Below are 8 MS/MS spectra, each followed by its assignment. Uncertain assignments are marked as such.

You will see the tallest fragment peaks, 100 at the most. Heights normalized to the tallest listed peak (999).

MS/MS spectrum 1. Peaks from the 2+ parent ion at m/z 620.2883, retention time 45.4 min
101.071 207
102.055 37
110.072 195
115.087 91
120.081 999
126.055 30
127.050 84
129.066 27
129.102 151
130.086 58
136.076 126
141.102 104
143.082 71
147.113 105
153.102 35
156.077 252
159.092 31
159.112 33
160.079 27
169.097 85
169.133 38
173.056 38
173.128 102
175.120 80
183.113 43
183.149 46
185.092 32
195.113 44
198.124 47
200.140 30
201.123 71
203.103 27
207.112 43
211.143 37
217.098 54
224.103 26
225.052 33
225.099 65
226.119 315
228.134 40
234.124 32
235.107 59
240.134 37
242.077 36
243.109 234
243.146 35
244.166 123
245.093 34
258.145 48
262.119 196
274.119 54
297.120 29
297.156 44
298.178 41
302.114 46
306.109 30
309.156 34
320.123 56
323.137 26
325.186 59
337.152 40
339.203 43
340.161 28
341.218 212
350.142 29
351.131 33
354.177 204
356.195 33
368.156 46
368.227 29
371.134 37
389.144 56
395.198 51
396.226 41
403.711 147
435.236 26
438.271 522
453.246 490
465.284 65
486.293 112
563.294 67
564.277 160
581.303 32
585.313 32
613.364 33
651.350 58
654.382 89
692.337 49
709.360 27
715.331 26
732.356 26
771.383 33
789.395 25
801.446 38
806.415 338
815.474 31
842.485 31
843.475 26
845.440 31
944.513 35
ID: GDFNPQQPLSH
Confidence: very high
Formula: C54H78N16O18 | Theoretical neutral mass: 1238.5680 Da | Precursor mass error: -4.8 ppm | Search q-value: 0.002 | Protein: Cytokine-like nuclear factor N-PAC (Ndf, Q8T079)
Annotation: 120.08 (imm F); 453.25 (y4); 806.42 (y7); 156.08 (y1); 243.11 (y2); 101.07 (imm Q); 354.18 (int. PQQ); 110.07 (imm H); 564.28 (y5-NH3); 403.71 (y7++); 563.29 (y5-H2O); 225.10 (y2-H2O); 651.35 (int. PQQPLS); 320.12 (b3); 395.20 (y7-NH3++); 692.34 (y6-NH3); 302.11 (b3-H2O); 339.20 (int. QPL); 298.18 (int. PLS); 173.06 (b2); 356.20 (y3); 581.30 (y5); 340.16 (int. NPQ); 709.36 (y6); 435.24 (y4-H2O); 789.40 (y7-NH3)

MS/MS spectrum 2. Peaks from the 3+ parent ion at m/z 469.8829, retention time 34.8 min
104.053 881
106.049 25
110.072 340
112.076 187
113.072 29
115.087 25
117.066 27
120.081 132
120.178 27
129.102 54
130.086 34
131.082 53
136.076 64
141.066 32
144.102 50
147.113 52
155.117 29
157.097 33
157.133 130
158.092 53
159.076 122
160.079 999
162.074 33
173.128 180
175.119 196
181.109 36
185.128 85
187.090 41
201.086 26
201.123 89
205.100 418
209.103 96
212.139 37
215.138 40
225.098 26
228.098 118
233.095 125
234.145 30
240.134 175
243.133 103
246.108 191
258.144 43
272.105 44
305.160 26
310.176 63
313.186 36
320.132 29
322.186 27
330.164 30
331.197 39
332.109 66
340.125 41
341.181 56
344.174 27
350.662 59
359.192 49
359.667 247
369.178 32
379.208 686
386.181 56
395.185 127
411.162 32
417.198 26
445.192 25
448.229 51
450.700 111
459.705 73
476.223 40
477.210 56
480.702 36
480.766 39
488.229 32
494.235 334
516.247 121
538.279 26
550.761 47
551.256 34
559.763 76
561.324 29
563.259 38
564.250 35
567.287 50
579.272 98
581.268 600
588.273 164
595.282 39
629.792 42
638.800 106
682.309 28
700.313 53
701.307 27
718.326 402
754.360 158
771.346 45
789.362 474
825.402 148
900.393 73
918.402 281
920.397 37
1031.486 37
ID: MTGSLEAHSN[Deamidated]GFR
Confidence: very high
Formula: C58H90N18O21S | Theoretical neutral mass: 1406.6249 Da | Precursor mass error: +1.4 ppm | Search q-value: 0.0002 | Protein: FACT complex subunit spt16 (dre4, Q8IRG6)
Annotation: 104.05 (imm M); 379.21 (y3); 581.27 (y5); 789.36 (y7); 205.10 (a2); 718.33 (y6); 110.07 (imm H); 494.24 (y4); 918.40 (y8); 359.67 (y6++); 175.12 (y1); 246.11 (int. TGS); 173.13 (int. SL-CO); 240.13 (int. GSL-H2O); 588.27 (y11++); 120.08 (imm F); 395.19 (y7++); 233.10 (b2); 159.08 (int. TG); 516.25 (y9++); 228.10 (int. TGS-H2O); 450.70 (y8-H2O++); 638.80 (y12++); 243.13 (int. LE); 579.27 (y11-H2O++); 209.10 (int. AH); 201.12 (int. SL); 559.76 (y10++); 459.71 (y8++); 900.39 (y8-H2O); 350.66 (y6-H2O++); 386.18 (y7-H2O++); 477.21 (y4-NH3); 700.31 (y6-H2O); 158.09 (y1-NH3); 131.08 (int. TG-CO); 359.19 (int. TGSL); 550.76 (y10-H2O++); 771.35 (y7-H2O); 272.11 (b3-H2O); 258.14 (int. GSL); 629.79 (y12-H2O++); 340.13 (int. HSN[Deamidated]); 476.22 (y4-H2O); 215.14 (int. LE-CO); 563.26 (y5-H2O); 1031.49 (y9); 181.11 (int. AH-CO); 551.26 (y10-NH3++); 141.07 (int. TG-H2O); 411.16 (int. AHSN[Deamidated]); 330.16 (int. SLE); 322.19 (y2); 201.09 (int. EA); 225.10 (int. HS); 305.16 (y2-NH3)

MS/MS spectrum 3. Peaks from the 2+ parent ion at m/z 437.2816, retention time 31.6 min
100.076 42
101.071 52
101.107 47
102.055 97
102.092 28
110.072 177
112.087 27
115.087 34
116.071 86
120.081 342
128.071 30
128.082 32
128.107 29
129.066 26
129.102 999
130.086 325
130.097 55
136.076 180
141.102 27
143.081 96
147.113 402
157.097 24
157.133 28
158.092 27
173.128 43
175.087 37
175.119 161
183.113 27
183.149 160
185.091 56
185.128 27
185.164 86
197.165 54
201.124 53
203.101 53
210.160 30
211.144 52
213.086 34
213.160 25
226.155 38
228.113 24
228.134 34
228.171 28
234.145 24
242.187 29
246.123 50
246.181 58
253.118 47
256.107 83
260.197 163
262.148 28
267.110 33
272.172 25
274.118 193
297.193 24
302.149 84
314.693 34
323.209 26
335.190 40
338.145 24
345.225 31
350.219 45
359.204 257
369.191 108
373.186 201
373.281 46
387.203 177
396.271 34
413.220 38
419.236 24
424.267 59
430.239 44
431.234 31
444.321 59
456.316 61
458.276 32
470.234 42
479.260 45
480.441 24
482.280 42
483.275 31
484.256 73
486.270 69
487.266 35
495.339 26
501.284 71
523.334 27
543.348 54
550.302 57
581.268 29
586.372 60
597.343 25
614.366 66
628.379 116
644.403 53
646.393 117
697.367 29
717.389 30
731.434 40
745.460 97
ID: KVW[Oxidation]AIIK
Confidence: high
Formula: C43H72N10O9 | Theoretical neutral mass: 872.5484 Da | Precursor mass error: +0.3 ppm | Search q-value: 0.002 | Protein: LD45195p (Non2, Q9VZY0)
Annotation: 129.10 (y1-H2O); 147.11 (y1); 130.09 (y1-NH3); 373.19 (int. VW[Oxidation]A); 387.20 (int. W[Oxidation]AI); 260.20 (y2); 646.39 (y5); 745.46 (y6); 484.26 (b4-NH3); 501.28 (b4); 486.27 (int. VW[Oxidation]AI); 614.37 (b5); 586.37 (a5); 444.32 (y4); 211.14 (b2-NH3); 101.11 (a1); 373.28 (y3); 413.22 (b3-NH3); 483.28 (b4-H2O); 210.16 (b2-H2O); 242.19 (y2-H2O); 228.17 (b2); 597.34 (b5-NH3)

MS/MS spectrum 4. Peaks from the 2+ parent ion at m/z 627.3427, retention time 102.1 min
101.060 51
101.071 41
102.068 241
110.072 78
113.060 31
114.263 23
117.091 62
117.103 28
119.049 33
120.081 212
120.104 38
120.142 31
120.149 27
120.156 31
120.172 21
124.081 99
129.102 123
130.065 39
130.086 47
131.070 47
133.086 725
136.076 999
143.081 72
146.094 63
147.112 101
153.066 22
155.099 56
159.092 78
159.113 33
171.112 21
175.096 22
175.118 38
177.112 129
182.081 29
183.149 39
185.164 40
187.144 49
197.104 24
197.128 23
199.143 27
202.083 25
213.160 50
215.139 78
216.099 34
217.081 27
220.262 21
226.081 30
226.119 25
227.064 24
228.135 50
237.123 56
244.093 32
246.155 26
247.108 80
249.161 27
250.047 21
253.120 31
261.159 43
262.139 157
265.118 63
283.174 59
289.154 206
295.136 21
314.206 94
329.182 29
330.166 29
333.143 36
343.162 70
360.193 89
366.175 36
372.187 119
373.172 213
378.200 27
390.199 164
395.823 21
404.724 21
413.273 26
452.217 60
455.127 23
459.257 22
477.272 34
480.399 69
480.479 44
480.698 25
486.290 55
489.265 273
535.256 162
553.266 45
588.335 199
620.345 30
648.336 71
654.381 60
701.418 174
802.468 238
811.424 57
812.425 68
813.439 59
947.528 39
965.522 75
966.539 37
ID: [Formyl]-FLYTLVVQDK
Confidence: high
Formula: C60H92N12O17 | Theoretical neutral mass: 1252.6703 Da | Precursor mass error: +0.4 ppm | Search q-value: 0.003 | Protein: Large ribosomal subunit protein eL38 (RpL38, Q9W5N2)
Annotation: 136.08 (imm Y); 489.27 (y4); 802.47 (y7); 373.17 (y3-NH3); 120.08 (imm F); 289.15 (b2); 588.34 (y5); 701.42 (y6); 390.20 (y3); 535.26 (b4-H2O); 262.14 (y2); 129.10 (y1-H2O); 372.19 (y3-H2O); 147.11 (y1); 314.21 (int. TLV); 360.19 (int. LYT-H2O); 247.11 (int. YT-H2O); 215.14 (int. TL); 965.52 (y8); 648.34 (b5-H2O); 343.16 (int. VQD); 265.12 (int. YT); 452.22 (b3); 237.12 (int. YT-CO); 228.14 (int. VQ); 213.16 (int. LV); 187.14 (int. TL-CO); 130.09 (y1-NH3); 553.27 (b4); 261.16 (a2); 101.07 (imm Q); 185.16 (int. LV-CO); 477.27 (int. YTLV); 216.10 (int. QD-CO); 244.09 (int. QD); 199.14 (int. VV); 378.20 (int. LYT); 413.27 (int. TLVV); 197.13 (int. TL-H2O)

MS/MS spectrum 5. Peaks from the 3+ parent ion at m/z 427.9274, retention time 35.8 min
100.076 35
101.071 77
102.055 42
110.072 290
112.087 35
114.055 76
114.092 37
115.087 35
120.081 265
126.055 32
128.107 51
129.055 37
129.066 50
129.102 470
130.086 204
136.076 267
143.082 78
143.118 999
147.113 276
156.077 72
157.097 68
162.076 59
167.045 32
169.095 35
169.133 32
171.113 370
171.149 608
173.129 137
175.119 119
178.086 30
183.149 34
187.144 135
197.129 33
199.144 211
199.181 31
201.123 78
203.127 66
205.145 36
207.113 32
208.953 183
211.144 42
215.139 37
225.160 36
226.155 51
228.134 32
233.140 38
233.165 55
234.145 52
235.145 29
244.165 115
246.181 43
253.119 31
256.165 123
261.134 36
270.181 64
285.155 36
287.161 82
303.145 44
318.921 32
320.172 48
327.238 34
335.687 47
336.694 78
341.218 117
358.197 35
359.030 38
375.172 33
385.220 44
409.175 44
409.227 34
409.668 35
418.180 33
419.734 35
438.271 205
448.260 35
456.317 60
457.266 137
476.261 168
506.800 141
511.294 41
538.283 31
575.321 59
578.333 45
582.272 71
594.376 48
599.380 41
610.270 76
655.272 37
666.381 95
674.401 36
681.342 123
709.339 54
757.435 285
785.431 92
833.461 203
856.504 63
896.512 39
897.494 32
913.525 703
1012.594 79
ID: AVVVGVYRPPPK
Confidence: very high
Formula: C61H100N16O14 | Theoretical neutral mass: 1280.7605 Da | Precursor mass error: -0.1 ppm | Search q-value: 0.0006 | Protein: rRNA 2'-O-methyltransferase fibrillarin (Fib, Q9W1V3)
Annotation: 143.12 (a2); 913.53 (y8); 129.10 (y1-H2O); 171.11 (b2); 757.44 (y6); 147.11 (y1); 136.08 (imm Y); 438.27 (y4); 130.09 (y1-NH3); 476.26 (int. GVYR); 506.80 (y9++); 457.27 (y8++); 256.17 (int. VVG); 341.22 (y3); 244.17 (y2); 1012.59 (y9); 270.18 (b3); 856.50 (y7); 226.16 (y2-H2O); 594.38 (y5); 511.29 (b10-NH3++); 112.09 (imm R-NH3)

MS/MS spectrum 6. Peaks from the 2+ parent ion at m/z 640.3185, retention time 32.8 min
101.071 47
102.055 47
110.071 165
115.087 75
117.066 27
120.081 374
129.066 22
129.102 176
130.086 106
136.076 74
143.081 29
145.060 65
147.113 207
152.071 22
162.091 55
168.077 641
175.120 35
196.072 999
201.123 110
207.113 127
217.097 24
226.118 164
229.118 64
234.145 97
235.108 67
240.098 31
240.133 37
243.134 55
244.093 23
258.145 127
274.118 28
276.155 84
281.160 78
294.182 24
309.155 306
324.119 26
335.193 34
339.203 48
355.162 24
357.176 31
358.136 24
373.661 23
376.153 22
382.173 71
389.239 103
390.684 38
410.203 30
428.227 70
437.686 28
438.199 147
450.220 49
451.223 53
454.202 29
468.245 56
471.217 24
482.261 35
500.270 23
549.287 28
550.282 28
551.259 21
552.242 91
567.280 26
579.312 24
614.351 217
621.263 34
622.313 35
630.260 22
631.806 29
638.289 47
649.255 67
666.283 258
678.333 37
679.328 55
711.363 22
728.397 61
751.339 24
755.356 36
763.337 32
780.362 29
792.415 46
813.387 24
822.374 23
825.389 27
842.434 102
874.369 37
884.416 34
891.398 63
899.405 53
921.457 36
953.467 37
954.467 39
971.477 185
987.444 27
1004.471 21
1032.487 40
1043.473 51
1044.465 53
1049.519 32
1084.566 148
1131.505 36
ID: no peptide assigned

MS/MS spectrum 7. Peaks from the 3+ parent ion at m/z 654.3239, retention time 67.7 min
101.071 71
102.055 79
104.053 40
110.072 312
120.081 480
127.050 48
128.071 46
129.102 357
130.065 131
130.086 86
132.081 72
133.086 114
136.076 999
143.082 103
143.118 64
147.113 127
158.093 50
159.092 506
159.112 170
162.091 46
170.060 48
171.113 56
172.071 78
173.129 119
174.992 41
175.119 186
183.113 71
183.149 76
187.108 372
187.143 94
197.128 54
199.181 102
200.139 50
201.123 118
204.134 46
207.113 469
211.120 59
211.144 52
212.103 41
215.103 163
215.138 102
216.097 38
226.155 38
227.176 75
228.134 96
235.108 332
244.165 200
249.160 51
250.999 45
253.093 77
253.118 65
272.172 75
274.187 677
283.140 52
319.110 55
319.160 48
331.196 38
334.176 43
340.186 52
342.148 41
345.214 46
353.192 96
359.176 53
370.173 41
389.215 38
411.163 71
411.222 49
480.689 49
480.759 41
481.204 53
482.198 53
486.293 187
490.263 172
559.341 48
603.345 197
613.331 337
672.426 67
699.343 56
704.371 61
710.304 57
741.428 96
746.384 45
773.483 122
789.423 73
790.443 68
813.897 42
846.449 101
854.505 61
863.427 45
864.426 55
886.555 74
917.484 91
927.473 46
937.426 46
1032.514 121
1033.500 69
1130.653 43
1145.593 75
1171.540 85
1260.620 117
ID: YAVAGTHDIDAGWLTDVR as its M+1 isotope
Confidence: very high
Formula: C87H130N24O28 | Theoretical neutral mass: 1958.9486 Da | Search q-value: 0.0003
Annotation: 136.08 (imm Y); 274.19 (y2); 159.09 (imm W); 207.11 (a2); 187.11 (int. DV-CO); 235.11 (b2); 110.07 (imm H); 603.35 (y5); 175.12 (y1); 490.26 (y4); 215.10 (int. DV); 1032.51 (y9); 1260.62 (y11); 215.14 (int. LT); 846.45 (y7); 228.13 (int. VAG); 187.14 (int. LT-CO); 917.48 (y8); 1171.54 (b12); 253.09 (int. HD); 1145.59 (y10); 789.42 (y6); 411.16 (int. GTHD); 143.12 (int. AV-CO); 171.11 (int. AV); 699.34 (y12++); 197.13 (int. LT-H2O); 481.20 (int. HDID); 158.09 (y1-NH3); 863.43 (y16++); 334.18 (b3); 813.90 (y15++); 389.22 (y3)

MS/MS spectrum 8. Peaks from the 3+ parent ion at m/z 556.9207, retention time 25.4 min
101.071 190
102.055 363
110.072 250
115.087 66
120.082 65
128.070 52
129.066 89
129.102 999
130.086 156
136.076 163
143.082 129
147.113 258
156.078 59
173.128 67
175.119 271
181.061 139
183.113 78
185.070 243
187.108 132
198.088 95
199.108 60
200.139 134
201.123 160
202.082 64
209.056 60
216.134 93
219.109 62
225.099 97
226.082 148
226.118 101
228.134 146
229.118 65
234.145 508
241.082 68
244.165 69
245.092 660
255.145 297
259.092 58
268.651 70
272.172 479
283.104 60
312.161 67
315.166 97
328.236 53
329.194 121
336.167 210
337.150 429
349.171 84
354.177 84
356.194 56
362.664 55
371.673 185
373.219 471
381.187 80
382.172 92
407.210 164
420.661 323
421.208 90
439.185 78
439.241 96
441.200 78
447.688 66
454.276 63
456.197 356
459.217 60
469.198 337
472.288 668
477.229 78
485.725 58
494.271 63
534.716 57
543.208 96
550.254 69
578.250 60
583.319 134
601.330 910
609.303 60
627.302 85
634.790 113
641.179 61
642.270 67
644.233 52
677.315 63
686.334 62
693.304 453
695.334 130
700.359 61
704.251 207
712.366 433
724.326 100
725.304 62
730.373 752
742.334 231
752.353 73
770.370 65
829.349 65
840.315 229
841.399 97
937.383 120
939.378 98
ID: AKKS[Phospho]DDDVEEVTPR
Confidence: high
Formula: C65H110N19O30P | Theoretical neutral mass: 1667.7404 Da | Precursor mass error: -0.1 ppm | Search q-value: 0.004 | Protein: DNA topoisomerase 2 (Top2, P15348)
Annotation: 601.33 (y5); 730.37 (y6); 472.29 (y4); 272.17 (y2); 373.22 (y3); 712.37 (y6-H2O); 102.06 (imm E); 420.66 (b7++); 255.15 (y2-NH3); 175.12 (y1); 742.33 (b7-H3PO4); 840.32 (b7); 371.67 (b7-H3PO4++); 228.13 (y4-NH3++); 200.14 (b2); 583.32 (y5-H2O); 939.38 (b8); 841.40 (b8-H3PO4); 421.21 (b8-H3PO4++); 183.11 (b2-NH3); 550.25 (b10-H3PO4++); 454.28 (y4-H2O); 485.73 (b9-H3PO4++); 534.72 (b9++); 356.19 (y3-NH3); 328.24 (b3)

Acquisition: Sample from Drosophila melanogaster. Proteins were digested with trypsin. The peptide ions were fragmented by HCD; the mass spectrometer was Q Exactive.